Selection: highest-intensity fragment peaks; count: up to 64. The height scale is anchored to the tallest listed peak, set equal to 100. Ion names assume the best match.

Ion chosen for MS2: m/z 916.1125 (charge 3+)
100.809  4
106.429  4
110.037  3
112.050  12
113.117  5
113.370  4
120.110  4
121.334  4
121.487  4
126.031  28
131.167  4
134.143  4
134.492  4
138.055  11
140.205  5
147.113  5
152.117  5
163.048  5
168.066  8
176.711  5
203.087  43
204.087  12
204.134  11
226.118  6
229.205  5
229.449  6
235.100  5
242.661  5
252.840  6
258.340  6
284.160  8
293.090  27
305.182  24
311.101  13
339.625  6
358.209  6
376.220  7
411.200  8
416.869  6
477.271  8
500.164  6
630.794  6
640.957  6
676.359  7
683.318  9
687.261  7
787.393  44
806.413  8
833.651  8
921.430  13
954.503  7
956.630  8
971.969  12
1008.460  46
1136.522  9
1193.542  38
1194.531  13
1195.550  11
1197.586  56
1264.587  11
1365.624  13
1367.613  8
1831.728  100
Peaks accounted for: y1 +K 147.113 | y2 +G 204.134 | y3 +T 305.182 | y4 +A 376.220 | y5 +T 477.271 | y9 921.430 | y10 +S 1008.460 | y11 +Q 1136.522 | y12 +G 1193.542 | y13 +A 1264.587 | y14 +T 1365.624 | y14²⁺ 683.318 | b7 787.393 | b11 1197.586 | y4-H2O 358.209 | y20-NH3²⁺ 971.969 | b3-H2O 284.160 | QP internal 226.118 | PQNA internal 411.200
Suggested sequence: TTVQTQQPQNALATAGQSN[+0.9840]NNTTATGK (60%) or TTVQTQQPQNALATAGQSNNN[+0.9840]TTATGK (20%) or TTVQTQQPQNALATAGQSNN[+0.9840]NTTATGK (20%)
Source protein: Uncharacterized protein (A0A913WT80)
Protein positions: 11-37
Species: Exaiptasia diaphana

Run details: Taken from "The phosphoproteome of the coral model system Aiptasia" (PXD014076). Organism: Exaiptasia diaphana. The sample: material: whole anemones; extract: TiO2 phosphopeptide enrichment after high pH fractionation. For digestion, trypsin was used. Fragment peaks have been charge-reduced to 1+ wherever their charge could be determined.